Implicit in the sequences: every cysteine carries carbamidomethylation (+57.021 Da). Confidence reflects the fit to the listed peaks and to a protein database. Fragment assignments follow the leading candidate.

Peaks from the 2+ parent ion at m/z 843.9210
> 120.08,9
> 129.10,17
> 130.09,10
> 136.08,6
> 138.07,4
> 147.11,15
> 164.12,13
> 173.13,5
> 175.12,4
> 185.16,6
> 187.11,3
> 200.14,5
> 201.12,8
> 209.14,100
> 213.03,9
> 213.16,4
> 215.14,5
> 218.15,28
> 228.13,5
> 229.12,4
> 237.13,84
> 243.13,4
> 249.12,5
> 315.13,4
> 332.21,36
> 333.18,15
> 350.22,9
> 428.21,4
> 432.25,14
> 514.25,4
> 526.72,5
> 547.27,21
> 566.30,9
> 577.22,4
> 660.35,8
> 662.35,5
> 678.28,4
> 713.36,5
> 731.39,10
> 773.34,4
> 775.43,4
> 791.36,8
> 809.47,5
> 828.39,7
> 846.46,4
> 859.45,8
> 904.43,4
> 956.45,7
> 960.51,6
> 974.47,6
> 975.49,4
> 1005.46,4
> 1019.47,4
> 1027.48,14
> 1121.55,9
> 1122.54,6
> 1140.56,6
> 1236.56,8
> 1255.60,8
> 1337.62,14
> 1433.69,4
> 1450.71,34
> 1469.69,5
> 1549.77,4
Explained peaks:
120.08: immonium F
129.10: y1-H2O
130.09: y1-NH3
147.11: y1
185.16: internal VL-CO
200.14: y2-H2O
201.12: y2-NH3
209.14: a2
213.16: internal VL
215.14: internal LT
218.15: y2
229.12: internal ID
237.13: b2
315.13: internal DQA
332.21: b3-H2O
333.18: y3
350.22: b3
428.21: internal DQAI
432.25: y4
514.25: b9 2+
547.27: y5
566.30: b5
660.35: y6
713.36: b6
731.39: y7
828.39: b7
859.45: y8
956.45: b8
974.47: y9
1027.48: b9
1121.55: y10
1140.56: b10
1236.56: y11
1255.60: b11
1337.62: y12
1433.69: y13-NH3
1450.71: y13
1469.69: b13
1549.77: y14
Top hit: HVLTDFDQAIDVDAK - 0.99
Chemical formula: C74H115N19O26 | Theoretical neutral mass: 1685.8261 Da | Error: +0.8 ppm | Explained intensity: 82% | Backbone bonds with an ion: 14 of 14 | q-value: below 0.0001 | Species: Danio rerio | Measured neutral mass: 1685.827 Da | Residues the ladder does not order: none

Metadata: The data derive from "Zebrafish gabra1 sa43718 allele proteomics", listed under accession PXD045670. The sample was sourced from Danio rerio. Proteomics of whole brain homogenates from zebrafish larvae carrying the gabra1 sa43718 nonsense allele compared with wildtype siblings. Pools of nine brains per genotype with two biological replicates were analysed to find proteins with abnormal expression after loss of gabra1 function. Sample conditions: material: whole brain homogenate. Enzyme used for proteolysis: trypsin. The experiment used Q Exactive as its mass spectrometer.